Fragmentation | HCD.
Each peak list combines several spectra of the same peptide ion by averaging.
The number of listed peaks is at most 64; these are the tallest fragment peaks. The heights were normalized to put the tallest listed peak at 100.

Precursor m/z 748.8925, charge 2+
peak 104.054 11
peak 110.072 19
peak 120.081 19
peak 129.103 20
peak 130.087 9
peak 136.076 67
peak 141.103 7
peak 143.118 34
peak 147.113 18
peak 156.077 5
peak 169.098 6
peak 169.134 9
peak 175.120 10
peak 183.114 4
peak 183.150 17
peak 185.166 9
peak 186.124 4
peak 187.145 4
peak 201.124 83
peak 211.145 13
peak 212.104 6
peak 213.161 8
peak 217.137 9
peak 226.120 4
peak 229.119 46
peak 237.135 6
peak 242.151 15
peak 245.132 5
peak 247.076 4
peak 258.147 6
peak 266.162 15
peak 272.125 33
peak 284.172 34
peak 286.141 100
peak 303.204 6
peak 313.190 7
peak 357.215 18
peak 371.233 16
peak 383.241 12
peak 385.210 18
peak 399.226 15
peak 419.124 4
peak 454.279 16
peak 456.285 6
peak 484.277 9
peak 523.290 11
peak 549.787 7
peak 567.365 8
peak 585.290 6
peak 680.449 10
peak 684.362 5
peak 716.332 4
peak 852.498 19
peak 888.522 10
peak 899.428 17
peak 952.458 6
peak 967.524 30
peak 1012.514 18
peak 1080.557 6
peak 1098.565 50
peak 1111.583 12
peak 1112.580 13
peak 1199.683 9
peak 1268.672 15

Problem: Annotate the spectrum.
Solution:
ion	m/z
y1 +K	147.113
y2 +H	284.172
y3 +V	383.241
y4 +A	454.279
y5 +L	567.365
y6 +L	680.449
y8 +GD	852.498
y9 +D	967.524
y10 +M	1098.565
y10²⁺	549.787
y12 +GI	1268.672
b2 +DI	229.119
b3 +G	286.141
b4 +I	399.226
y1-H2O	129.103
y1-NH3	130.087
y2-H2O	266.162
y10-H2O	1080.557
a2	201.124
a3	258.147
a4	371.233
int. IM-CO	217.137
int. VH	237.135
int. IM	245.132
int. MD	247.076
int. MDGD	419.124
imm(M)	104.054
imm(H)	110.072

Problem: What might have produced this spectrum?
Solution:
1. DIGIMDGDLLAVHK (99%)

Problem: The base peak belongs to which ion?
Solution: m/z 286.141 is b3: the first 3 residues (DIG), charge 1+.

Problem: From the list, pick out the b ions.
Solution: b2, b3 and b4.

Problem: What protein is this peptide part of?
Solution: LexA repressor (lexA, P0A7C2), residues 122 to 135.

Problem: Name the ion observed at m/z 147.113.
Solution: The ion at m/z 147.113 is y1, corresponding to the last residue (K), charge 1+.